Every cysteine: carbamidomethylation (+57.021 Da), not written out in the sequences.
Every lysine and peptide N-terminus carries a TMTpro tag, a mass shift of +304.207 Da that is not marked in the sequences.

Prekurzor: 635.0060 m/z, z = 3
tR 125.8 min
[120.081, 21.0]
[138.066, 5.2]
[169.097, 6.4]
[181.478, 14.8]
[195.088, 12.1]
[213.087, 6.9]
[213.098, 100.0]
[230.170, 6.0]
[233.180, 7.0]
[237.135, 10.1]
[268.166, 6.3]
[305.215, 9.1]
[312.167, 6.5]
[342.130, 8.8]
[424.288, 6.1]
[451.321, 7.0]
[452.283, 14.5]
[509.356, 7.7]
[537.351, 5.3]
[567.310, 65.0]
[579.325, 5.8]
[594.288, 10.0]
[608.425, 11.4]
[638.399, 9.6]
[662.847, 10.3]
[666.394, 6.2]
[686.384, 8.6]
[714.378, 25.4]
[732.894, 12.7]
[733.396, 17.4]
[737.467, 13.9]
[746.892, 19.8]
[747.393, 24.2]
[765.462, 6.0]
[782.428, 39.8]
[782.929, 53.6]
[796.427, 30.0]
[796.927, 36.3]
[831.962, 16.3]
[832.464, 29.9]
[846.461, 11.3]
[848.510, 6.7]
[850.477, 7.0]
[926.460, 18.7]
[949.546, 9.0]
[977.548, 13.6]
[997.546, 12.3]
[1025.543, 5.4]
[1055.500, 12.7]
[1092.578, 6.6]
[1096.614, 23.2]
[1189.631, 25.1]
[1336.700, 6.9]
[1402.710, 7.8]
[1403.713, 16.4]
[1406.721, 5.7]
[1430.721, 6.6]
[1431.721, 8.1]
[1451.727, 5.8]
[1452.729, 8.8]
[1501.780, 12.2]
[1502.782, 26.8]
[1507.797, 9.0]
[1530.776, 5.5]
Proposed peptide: FDFPDELRPAVVHG, 0.99
Modified residues: only the fixed ones | Molecular formula: C82[13C]7H132N20[15N]2O24 | Precursor error: +0.1 ppm | Matched intensity: 55% | Neutral mass: 1901.996 Da
Peak identities: [(213.098, "y_2"), (312.167, "y_3"), (579.325, "y_6"), (848.510, "y_8"), (977.548, "y_9"), (1092.578, "y_10"), (1189.631, "y_11"), (1336.700, "y_12"), (1451.727, "y_13"), (452.283, "b_1"), (567.310, "b_2"), (714.378, "b_3"), (926.460, "b_5"), (1055.500, "b_6"), (662.847, "b_8(2+)"), (746.892, "b_10(2+)"), (796.427, "b_11(2+)"), (195.088, "y_2-H2O"), (424.288, "a_1"), (686.384, "a_3"), (169.097, "PA internal"), (213.087, "PD internal"), (237.135, "VH internal"), (268.166, "PAV internal"), (342.130, "PDE internal"), (120.081, "imm F"), (305.215, "tag ion"), (747.393, "b_10(2+)+i"), (796.927, "b_11(2+)+i"), (1452.729, "y_13+i")]

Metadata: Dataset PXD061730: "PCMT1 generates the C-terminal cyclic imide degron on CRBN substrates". Organisms in this study: Homo sapiens and Mus musculus. Digestion protease: trypsin. Mass spectrometer Orbitrap Eclipse, fragmentation HCD.